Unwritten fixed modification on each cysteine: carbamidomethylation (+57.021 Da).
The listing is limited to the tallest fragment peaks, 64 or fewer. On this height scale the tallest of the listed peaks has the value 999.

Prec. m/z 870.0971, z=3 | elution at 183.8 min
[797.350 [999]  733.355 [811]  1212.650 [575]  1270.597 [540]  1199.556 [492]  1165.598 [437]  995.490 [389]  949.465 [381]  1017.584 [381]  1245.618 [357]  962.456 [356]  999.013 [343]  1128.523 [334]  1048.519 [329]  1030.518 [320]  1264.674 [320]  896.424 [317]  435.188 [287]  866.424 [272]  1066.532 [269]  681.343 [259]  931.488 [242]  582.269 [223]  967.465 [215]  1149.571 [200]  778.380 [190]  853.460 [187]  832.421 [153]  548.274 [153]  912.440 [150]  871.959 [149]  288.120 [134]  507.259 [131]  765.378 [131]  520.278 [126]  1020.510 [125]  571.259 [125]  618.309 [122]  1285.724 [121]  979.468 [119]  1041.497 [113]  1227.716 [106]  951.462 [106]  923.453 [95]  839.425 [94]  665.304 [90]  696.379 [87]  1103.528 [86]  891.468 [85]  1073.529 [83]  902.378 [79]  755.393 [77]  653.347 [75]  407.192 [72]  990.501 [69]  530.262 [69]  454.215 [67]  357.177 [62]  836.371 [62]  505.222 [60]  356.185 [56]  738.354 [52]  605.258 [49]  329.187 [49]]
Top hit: TGEFIPPCVQVGQTVVVPEYGGM[Oxidation]K
Match probability: 90%
Mods: oxidation on M23 | Calculated monoisotopic mass: 2607.2713 Da | Mass error: -0.7 ppm | Bond coverage: 7 of 23 | Protein match: 20 kDa chaperonin, chloroplastic (BN1205_049390, B9QNW8) | Location: 82-105 | Taxon: Toxoplasma gondii
What each peak is:
ion	m/z
b3	288.120
a4	407.192
b4	435.188
internal-PPCV	454.215
y5-CH4SO	507.259
a5	520.278
b5-H2O	530.262
b5	548.274
y5	571.259
internal-PPCVQ	582.269
internal-PPCVQV	681.343
y7-CH4SO	733.355
y7	797.350
y8-CH4SO	832.421
y8	896.424
y9-CH4SO	931.488
y9	995.490
y23-NH3++	1245.618
Likely also present: IAADVAASEFFLQDDK [z=2] - y5 618.309, y6 765.378, y8 1041.497, y9 1128.523, y10 1199.556, y11 1270.597

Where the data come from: Species in the dataset: Homo sapiens and Toxoplasma gondii RH. Conditions of this sample: strain: RH AP2XII-1 mAID / AP2XI-2 mAID; material: infected human foreskin fibroblast cells; genotype: AP2XII-1 and AP2XI-2 conditional double knockdown (auxin-inducible degron); treatment: indole-3-acetic acid (AP2 depletion); time: 48 h; medium: DMEM with 10% fetal bovine serum. Enzymatic digestion was performed using trypsin. The instrument was Q Exactive HF.